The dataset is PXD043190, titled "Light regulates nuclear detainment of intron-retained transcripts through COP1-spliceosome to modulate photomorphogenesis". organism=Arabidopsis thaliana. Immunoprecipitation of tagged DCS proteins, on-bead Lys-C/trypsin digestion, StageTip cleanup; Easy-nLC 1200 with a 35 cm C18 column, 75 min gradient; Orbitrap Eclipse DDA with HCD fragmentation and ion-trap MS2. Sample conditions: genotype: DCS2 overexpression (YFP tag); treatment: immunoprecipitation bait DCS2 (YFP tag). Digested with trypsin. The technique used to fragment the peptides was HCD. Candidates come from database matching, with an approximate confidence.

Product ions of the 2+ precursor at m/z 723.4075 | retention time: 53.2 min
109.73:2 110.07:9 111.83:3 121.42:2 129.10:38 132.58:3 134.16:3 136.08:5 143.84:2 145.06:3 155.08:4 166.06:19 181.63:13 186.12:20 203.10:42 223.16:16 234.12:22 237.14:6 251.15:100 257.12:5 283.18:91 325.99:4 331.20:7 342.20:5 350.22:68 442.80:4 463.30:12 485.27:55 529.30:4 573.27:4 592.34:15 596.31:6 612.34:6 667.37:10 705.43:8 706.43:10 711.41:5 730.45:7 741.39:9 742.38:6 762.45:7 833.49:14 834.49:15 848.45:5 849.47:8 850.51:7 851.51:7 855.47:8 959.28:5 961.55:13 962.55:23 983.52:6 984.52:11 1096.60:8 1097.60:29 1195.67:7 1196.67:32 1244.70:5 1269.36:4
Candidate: LHVIELGAQPGKPS
Estimated probability: 99%
Modifications: none
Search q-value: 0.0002
Observed mass: 1444.800 Da
Residues the ladder does not order: L1-H2, P10-G11, P13-S14
Annotation: 110.07 imm H | 155.08 internal PG | 186.12 internal GK | 203.10 y2 | 223.16 a2 | 237.14 internal HV | 251.15 b2 | 257.12 internal GAQ | 283.18 internal PGK | 331.20 y3 | 342.20 internal VIE | 350.22 b3 | 463.30 b4 | 485.27 y5 | 592.34 b5 | 705.43 b6 | 741.39 y8 | 762.45 b7 | 833.49 b8 | 961.55 b9 | 983.52 y10 | 1096.60 y11 | 1097.60 b11-H2O | 1195.67 y12